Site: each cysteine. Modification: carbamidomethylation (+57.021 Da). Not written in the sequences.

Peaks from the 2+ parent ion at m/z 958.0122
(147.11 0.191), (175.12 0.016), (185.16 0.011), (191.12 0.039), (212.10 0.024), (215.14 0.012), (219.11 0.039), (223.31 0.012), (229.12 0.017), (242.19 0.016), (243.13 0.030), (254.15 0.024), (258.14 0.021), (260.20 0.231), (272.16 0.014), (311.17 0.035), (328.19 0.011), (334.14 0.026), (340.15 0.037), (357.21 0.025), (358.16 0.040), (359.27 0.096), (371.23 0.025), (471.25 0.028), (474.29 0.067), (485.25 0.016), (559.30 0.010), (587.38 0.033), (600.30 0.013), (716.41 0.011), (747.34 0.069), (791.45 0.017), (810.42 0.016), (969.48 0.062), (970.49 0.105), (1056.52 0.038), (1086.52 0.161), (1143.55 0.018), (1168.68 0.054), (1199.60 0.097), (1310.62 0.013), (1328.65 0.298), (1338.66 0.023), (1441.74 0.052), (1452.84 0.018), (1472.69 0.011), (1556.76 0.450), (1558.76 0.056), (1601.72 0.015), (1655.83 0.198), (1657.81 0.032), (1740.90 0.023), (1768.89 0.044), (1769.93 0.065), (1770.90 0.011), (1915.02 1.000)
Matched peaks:
147.11 y1
191.12 a2
215.14 int LE-CO
219.11 b2
229.12 int ID
242.19 y2-H2O
243.13 int LE
260.20 y2
328.19 int IDV
334.14 b3
340.15 int EID-H2O
358.16 int EID
359.27 y3
471.25 int IEID
474.29 y4
587.38 y5
600.30 b10++
716.41 y6
747.34 b6
791.45 y13++
1086.52 b9
1168.68 y10
1199.60 b10
1328.65 b11
1441.74 b12
1452.84 y12
1556.76 b13
1655.83 b14
1915.02 precursor
Sequence: AFDEQRPLEIEIDVIK, probability 99%
Mods: none
Formula: C86H139N21O28
Theoretical neutral mass: 1914.0098 Da
Share of listed intensity explained: 81%
Backbone bonds with an ion: 11 of 15
From protein: Exosome complex component Rrp42 (ecx2, A0A060HBQ2)
Residues: 33-48
Species: Nitrososphaera viennensis
Neutral mass: 1914.010 Da

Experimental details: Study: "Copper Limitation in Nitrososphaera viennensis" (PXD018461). The sample was taken from Nitrososphaera viennensis EN76. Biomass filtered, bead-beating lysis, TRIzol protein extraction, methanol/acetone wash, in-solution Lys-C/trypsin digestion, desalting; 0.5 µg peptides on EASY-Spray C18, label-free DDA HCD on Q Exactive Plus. Conditions of this sample: strain: EN76; material: cells; treatment: copper limitation (TETA chelator); time: 13 days; extract: TRIzol protein extract. The proteins were cleaved with trypsin. MS instrument: Q Exactive Plus. Where isotope peaks gave a fragment's charge, it was converted to its singly charged m/z.